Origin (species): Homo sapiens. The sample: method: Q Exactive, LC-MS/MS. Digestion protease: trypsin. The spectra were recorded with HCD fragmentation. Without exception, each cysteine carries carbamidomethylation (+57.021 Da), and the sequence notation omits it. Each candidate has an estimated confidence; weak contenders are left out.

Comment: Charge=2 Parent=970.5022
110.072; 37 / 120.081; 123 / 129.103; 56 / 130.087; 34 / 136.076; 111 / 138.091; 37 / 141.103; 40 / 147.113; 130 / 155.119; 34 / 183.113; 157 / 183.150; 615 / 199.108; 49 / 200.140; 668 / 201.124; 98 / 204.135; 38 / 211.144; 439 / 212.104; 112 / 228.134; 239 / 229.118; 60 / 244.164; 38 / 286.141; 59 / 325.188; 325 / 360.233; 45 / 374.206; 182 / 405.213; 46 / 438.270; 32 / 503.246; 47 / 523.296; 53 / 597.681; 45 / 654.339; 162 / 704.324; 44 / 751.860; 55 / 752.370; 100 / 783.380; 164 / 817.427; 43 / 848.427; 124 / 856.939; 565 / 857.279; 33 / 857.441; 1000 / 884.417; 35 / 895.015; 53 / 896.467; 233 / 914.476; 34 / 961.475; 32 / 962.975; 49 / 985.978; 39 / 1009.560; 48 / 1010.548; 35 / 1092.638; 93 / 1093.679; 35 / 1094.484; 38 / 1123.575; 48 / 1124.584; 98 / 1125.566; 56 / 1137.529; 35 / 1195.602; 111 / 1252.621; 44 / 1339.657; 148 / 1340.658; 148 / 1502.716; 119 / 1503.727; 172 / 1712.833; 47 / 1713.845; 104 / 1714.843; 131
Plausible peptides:
1) NLPIYSENIIEMYRGK 99%
Modifications: none | Elemental formula: C87H138N22O26S | Precursor mass error: +1.3 ppm | Bonds covered: 14 of 15 | Observed mass: 1938.990 Da | Residues whose order the peaks leave open: N1-L2
Peaks accounted for: 857.441 -> y14^2+i, 200.140 -> a2, 183.150 -> int LP-28, 856.939 -> y14^2, 211.144 -> int LP, 325.188 -> b3, 228.134 -> b2, 896.467 -> y7, 374.206 -> int PIY, 1503.727 -> y12+i, 783.380 -> y6, 654.339 -> y5, 1339.657 -> y11, 1340.658 -> y11+i, 147.113 -> y1, 848.427 -> y14-17^2, 1502.716 -> y12, 136.076 -> imm Y, 129.103 -> y1-18, 751.860 -> y12^2, 523.296 -> y4, 1009.560 -> y8, 1123.575 -> y9, 360.233 -> y3, 704.324 -> int PIYSEN, 1252.621 -> y10, 204.135 -> y2, 130.087 -> y1-17, 438.270 -> b4